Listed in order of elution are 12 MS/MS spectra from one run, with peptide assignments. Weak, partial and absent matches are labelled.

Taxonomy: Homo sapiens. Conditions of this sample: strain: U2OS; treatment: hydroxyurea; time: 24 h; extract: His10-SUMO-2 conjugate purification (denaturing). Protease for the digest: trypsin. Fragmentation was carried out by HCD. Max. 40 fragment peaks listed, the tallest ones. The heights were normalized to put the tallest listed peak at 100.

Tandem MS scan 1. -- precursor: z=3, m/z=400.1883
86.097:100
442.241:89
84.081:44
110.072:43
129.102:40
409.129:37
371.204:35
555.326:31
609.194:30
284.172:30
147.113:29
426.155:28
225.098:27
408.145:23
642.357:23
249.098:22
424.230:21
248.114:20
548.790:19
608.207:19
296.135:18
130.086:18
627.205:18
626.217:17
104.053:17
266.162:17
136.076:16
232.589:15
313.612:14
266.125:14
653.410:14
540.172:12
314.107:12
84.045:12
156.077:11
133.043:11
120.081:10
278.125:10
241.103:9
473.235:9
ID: QHC[+57.0215]MSLASHK
Conf.: 99%
Marked peaks: Q-NH3 immonium at 84.045, K-NH3 immonium at 84.081, L/I immonium at 86.097, M immonium at 104.053, H immonium at 110.072, y1-H2O at 129.102, y1-NH3 at 130.086, C(cam) immonium at 133.043, y1 at 147.113, int SH at 225.098, b2-H2O at 248.114, b2-NH3 at 249.098, b2 at 266.125, y2-H2O at 266.162, int ASH-H2O at 278.125, y2 at 284.172, int ASH at 296.135, b5-H2O++ at 313.612, b5-NH3++ at 314.107, y3 at 371.204, b3-H2O at 408.145, b3-NH3 at 409.129, y4-H2O at 424.230, b3 at 426.155, y4 at 442.241, b4-NH3 at 540.172, y5 at 555.326, b5-H2O at 626.217, b5-NH3 at 627.205, y6 at 642.357

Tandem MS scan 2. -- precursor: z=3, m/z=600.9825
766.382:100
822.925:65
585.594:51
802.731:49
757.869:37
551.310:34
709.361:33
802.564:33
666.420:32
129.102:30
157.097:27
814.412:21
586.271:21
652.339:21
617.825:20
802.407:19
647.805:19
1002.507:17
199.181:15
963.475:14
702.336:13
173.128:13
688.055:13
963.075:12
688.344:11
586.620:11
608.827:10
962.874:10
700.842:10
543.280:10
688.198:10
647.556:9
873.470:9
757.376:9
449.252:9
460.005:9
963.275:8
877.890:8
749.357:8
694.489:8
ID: [+43.0058]-LLNNSDERLQNSRAK
Conf.: 90%
Marked peaks: a1 at 129.102, b1 at 157.097, y9++ at 551.310, y10++ at 608.827, y11++ at 652.339, y12-NH3++ at 700.842, y12++ at 709.361, y13-H2O++ at 757.376, y13-NH3++ at 757.869, y13++ at 766.382, y14-NH3++ at 814.412, y14++ at 822.925

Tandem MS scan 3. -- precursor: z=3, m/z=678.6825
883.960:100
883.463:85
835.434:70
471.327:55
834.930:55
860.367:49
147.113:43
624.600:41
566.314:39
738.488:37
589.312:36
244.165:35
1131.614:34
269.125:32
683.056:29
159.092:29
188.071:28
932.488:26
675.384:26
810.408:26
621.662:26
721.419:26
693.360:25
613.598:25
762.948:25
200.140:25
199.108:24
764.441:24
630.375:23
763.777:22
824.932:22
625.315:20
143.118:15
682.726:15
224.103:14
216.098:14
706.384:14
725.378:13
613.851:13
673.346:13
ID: NGPPPC[+57.0215]PRLGHSFSLVGNK
Conf.: 90%
Marked peaks: y1 at 147.113, b3 at 269.125, y16+++ at 589.312, y17+++ at 621.662, y13++ at 706.384, y7 at 764.441, y15++ at 834.930, y15++ 13C at 835.434, y16++ at 883.463, y16++ 13C at 883.960

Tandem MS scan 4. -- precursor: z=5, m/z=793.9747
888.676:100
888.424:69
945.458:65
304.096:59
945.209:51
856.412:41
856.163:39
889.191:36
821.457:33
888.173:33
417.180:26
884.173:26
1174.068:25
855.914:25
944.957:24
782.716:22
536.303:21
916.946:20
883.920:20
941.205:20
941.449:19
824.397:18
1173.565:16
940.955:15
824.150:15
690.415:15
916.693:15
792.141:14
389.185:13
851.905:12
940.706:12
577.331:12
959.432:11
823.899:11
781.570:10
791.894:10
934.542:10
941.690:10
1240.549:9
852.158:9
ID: [+42.0106]-M[+15.9949]NLEQERPFVC[+57.0215]SAPGC[+57.0215]SQRFPTEDHLMIHRHK
Conf.: 90%
Marked peaks: b2 at 304.096, a3 at 389.185, b3 at 417.180, y8++ at 536.303, y4 at 577.331, y5 at 690.415, y19+++ at 782.716, y6 at 821.457, y7 at 934.542, b7 at 959.432, y19++ at 1173.565, y19++ 13C at 1174.068

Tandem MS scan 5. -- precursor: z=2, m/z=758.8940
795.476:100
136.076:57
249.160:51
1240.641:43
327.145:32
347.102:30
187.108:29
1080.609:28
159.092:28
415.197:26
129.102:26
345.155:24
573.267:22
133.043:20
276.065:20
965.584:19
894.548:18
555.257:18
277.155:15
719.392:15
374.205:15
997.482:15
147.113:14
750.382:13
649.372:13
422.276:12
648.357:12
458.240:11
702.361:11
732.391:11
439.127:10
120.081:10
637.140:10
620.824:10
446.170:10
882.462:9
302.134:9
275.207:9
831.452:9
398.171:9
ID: IYC[+57.0215]DAVPYLFKK
Conf.: 90%
Marked peaks: F immonium at 120.081, y1-H2O at 129.102, C(cam) immonium at 133.043, Y immonium at 136.076, y1 at 147.113, a2 at 249.160, y2 at 275.207, int C[+57.0215]D at 276.065, b2 at 277.155, int C[+57.0215]DA at 347.102, int PYL at 374.205, y3 at 422.276, int YC[+57.0215]D at 439.127, int C[+57.0215]DAV at 446.170, y10++ at 620.824, int PYLFK at 649.372, y11++ at 702.361, prec-NH3++ at 750.382, y6 at 795.476, y7 at 894.548, y8 at 965.584, y9 at 1080.609, y10 at 1240.641

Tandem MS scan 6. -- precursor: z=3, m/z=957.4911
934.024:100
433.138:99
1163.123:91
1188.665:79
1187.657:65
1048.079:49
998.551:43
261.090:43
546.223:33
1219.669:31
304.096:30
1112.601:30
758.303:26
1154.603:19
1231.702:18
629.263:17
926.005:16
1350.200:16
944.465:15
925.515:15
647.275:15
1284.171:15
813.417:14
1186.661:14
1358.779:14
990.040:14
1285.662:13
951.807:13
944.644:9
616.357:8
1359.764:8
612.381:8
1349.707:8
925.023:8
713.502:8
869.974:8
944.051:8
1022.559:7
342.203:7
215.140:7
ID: [+43.0058]-EMEITEVEPPGRLDSSTQDRLIALK
Conf.: 90%
Marked peaks: int IT at 215.140, int ME at 261.090, b2 at 304.096, b3 at 433.138, b4 at 546.223, y11++ at 616.357, b5-H2O at 629.263, b5 at 647.275, y6 at 713.502, b6-H2O at 758.303, y17-H2O++ at 925.023, y17-NH3++ at 925.515, y17++ at 934.024, prec-NH3+++ at 951.807, y18-NH3++ at 990.040, y18++ at 998.551, y19++ at 1048.079, y20++ at 1112.601, y21-NH3++ at 1154.603, y21++ at 1163.123, y22++ at 1219.669, y11 at 1231.702, y24++ at 1349.707, y24++ 13C at 1350.200

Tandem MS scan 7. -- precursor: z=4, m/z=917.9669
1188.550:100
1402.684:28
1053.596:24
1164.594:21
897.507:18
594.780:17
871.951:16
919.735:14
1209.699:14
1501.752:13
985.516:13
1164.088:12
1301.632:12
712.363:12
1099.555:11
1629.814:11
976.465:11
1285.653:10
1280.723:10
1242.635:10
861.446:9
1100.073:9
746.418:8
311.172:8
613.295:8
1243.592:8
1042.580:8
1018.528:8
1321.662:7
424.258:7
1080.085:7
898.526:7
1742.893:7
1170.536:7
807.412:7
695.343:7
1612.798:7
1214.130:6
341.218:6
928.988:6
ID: INSSPNVNTTASGVEDLNIIQVTIPDDDNERLSK
Conf.: 90%
Marked peaks: int PNV at 311.172, int LNI at 341.218, y10++ at 594.780, b6 at 613.295, b7-NH3 at 695.343, b7 at 712.363, y6 at 746.418, y7 at 861.446, y15++ at 871.951, y8 at 976.465, y17++ at 985.516, y20++ at 1164.088, y20++ 13C at 1164.594, y10-H2O at 1170.536, y10 at 1188.550, b13 at 1243.592, y23++ at 1285.653, y11 at 1301.632, y12 at 1402.684, y13 at 1501.752, y14-NH3 at 1612.798, y14 at 1629.814, y15 at 1742.893

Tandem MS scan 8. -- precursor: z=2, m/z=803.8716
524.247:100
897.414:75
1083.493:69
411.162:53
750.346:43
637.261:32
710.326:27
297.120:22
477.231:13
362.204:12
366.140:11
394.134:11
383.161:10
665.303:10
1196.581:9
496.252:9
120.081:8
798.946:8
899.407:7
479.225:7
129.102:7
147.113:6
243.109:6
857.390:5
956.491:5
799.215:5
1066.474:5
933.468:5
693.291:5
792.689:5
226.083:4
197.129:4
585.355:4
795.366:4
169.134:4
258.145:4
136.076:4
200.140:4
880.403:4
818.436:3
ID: [-17.0265]-QGQNLWFLC[+57.0215]DSQK
Conf.: 99%
Marked peaks: F immonium at 120.081, y1-H2O at 129.102, y1 at 147.113, int QN at 243.109, y2-NH3 at 258.145, b3 at 297.120, y3 at 362.204, b4-NH3 at 394.134, b4 at 411.162, y4 at 477.231, a5 at 496.252, b5 at 524.247, y5 at 637.261, b6 at 710.326, y6 at 750.346, b7 at 857.390, y7 at 897.414, y8-NH3 at 1066.474, y8 at 1083.493, y9 at 1196.581

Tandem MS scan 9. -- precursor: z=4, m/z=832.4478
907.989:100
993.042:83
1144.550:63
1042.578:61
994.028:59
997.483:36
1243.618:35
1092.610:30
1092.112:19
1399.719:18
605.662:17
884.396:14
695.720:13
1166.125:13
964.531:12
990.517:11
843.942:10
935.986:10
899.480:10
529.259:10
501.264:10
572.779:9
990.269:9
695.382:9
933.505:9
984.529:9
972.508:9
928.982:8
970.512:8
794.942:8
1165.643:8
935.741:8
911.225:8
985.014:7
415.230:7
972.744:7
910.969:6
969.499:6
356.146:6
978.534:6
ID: FLMHPEELFVVGLPEGISLRRPNC[+57.0215]FGIAK
Conf.: 90%
Marked peaks: int PEE at 356.146, a4 at 501.264, b4 at 529.259, b9++ at 572.779, y16+++ at 605.662, y19+++ at 695.382, y19+++ 13C at 695.720, y14++ at 794.942, b7 at 884.396, y16-NH3++ at 899.480, y16++ at 907.989, y25+++ at 933.505, y17++ at 964.531, y18-NH3++ at 984.529, y18++ at 993.042, b8 at 997.483, y19++ at 1042.578, y20++ at 1092.112, y20++ 13C at 1092.610, b9 at 1144.550, y21++ at 1165.643, b10 at 1243.618, b12 at 1399.719

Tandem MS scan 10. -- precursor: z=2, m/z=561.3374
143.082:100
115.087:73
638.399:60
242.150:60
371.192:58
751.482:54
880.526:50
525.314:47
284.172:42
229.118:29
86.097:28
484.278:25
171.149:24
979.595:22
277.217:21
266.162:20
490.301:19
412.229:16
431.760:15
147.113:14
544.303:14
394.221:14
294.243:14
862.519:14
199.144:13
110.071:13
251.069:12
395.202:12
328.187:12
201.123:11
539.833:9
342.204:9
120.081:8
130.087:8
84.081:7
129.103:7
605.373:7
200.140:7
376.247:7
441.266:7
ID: [+43.0058]-VVELLLQHK
Conf.: 99%
Marked peaks: K-NH3 immonium at 84.081, L/I immonium at 86.097, H immonium at 110.071, a1 at 115.087, y1-H2O at 129.103, y1-NH3 at 130.087, b1 at 143.082, y1 at 147.113, int VE-CO at 201.123, int VE at 229.118, b2 at 242.150, y2-H2O at 266.162, y2 at 284.172, int VEL at 342.204, b3 at 371.192, y6++ at 376.247, y3-H2O at 394.221, y3-NH3 at 395.202, y3 at 412.229, y7-H2O++ at 431.760, b4 at 484.278, y8++ at 490.301, y4 at 525.314, y5 at 638.399, y6 at 751.482, y7-H2O at 862.519, y7 at 880.526, y8 at 979.595

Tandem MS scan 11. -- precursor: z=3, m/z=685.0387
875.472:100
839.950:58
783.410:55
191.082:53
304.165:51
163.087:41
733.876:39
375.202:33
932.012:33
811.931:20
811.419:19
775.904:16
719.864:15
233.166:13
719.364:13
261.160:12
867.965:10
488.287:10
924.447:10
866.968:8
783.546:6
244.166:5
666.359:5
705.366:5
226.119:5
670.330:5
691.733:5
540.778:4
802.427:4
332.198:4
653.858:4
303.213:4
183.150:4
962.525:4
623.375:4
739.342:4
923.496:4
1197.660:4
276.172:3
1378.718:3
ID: [+43.0058]-FLALVC[+57.0215]ILREESFERK
Conf.: 99%
Marked peaks: a1 at 163.087, b1 at 191.082, a2 at 276.172, y2 at 303.213, b2 at 304.165, b3 at 375.202, b4 at 488.287, y8++ at 540.778, y10++ at 653.858, y5 at 666.359, y11++ at 733.876, y12++ at 783.410, b13-H2O++ at 802.427, b13++ at 811.419, y13++ at 839.950, y14-NH3++ at 866.968, y14++ at 875.472, y15-NH3++ at 923.496, y7 at 924.447, y15++ at 932.012

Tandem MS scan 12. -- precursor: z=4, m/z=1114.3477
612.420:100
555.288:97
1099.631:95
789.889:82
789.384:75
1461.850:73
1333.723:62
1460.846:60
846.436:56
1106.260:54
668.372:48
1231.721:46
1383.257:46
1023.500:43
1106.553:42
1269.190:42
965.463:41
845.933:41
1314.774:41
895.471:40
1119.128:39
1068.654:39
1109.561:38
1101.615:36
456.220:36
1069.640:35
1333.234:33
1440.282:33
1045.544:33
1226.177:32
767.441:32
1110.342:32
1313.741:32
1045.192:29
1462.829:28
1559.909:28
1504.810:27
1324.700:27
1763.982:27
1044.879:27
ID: [+43.0058]-LSTQHLYHPTQVEIVQSNVVFDISSLMLYGTQAVPVRLK
Conf.: 60%
Next best: something unlisted (prob. 40%)
Marked peaks: y5 at 612.420, b13++ at 789.384, b13++ 13C at 789.889, b14++ at 845.933, b14++ 13C at 846.436, b15++ at 895.471, b8 at 1023.500, y10 at 1068.654, b19++ at 1109.561, y20++ at 1119.128, y11 at 1231.721, y23++ at 1269.190, y24-NH3++ at 1324.700, y24++ at 1333.234